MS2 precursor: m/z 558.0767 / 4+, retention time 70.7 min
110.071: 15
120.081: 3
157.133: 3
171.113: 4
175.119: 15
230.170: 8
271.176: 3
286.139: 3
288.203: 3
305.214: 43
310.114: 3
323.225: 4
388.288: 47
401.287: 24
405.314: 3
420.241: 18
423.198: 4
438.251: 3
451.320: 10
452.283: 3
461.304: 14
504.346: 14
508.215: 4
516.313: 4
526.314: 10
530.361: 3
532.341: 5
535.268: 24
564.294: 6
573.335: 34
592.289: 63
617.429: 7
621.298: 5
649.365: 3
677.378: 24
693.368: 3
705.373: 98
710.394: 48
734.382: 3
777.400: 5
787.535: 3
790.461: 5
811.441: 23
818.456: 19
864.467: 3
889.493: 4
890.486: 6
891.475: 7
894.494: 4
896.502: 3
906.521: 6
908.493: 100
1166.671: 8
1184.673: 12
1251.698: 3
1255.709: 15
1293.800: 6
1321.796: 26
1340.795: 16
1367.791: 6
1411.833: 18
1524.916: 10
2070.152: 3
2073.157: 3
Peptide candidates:
  (tmtpro)-DN(deam)GLLAK(tmtpro)PTHGDIIR | near certain
PTMs: a TMTpro tag on the N-terminus, deamidation on N2 and a TMTpro tag on K7 | Elemental formula: C86[13C]14H167N23[15N]4O29 | Theoretical neutral mass: 2228.2774 Da | Mass error: +0.1 ppm | Share of listed intensity explained: 79% | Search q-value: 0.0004 | Source protein: Ornithine aminotransferase, mitochondrial (Oat, P29758) | Position in protein: 399-413 | Residues the ladder does not order: none
Peak identities:
110.071: 15 = imm. H
120.081: 3 = none
157.133: 3 = none
171.113: 4 = internal GL
175.119: 15 = y1
230.170: 8 = none
271.176: 3 = y2-NH3
286.139: 3 = internal N(deam)GL
288.203: 3 = y2
305.214: 43 = tag ion
310.114: 3 = internal HGD
323.225: 4 = none
388.288: 47 = none
401.287: 24 = y3
405.314: 3 = none
420.241: 18 = b1
423.198: 4 = internal HGDI
438.251: 3 = none
451.320: 10 = none
452.283: 3 = none
461.304: 14 = none
504.346: 14 = internal AK(tmtpro)
508.215: 4 = internal PTHGD
516.313: 4 = y4
526.314: 10 = none
530.361: 3 = internal K(tmtpro)P
532.341: 5 = none
535.268: 24 = b2
564.294: 6 = a3
573.335: 34 = y5
592.289: 63 = b3
617.429: 7 = internal LAK(tmtpro)
621.298: 5 = internal PTHGDI
649.365: 3 = none
677.378: 24 = a4
693.368: 3 = y6-NH3
705.373: 98 = b4
710.394: 48 = y6
734.382: 3 = none
777.400: 5 = none
787.535: 3 = none
790.461: 5 = a5
811.441: 23 = y7
818.456: 19 = b5
864.467: 3 = none
889.493: 4 = b6
890.486: 6 = y8-H2O
891.475: 7 = y8-NH3
894.494: 4 = none
896.502: 3 = none
906.521: 6 = none
908.493: 100 = y8
1166.671: 8 = none
1184.673: 12 = none
1251.698: 3 = none
1255.709: 15 = none
1293.800: 6 = a7
1321.796: 26 = b7
1340.795: 16 = y9
1367.791: 6 = none
1411.833: 18 = y10
1524.916: 10 = y11
2070.152: 3 = none
2073.157: 3 = none

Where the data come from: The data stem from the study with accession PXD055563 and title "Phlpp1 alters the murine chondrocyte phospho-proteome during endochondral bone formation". The sample was taken from Mus musculus. Conditions of this sample: material: chondrocytes; extract: total protein (unenriched); fraction: 04. Enzymatic digestion was performed using trypsin. The mass spectrometer was Orbitrap Fusion Lumos.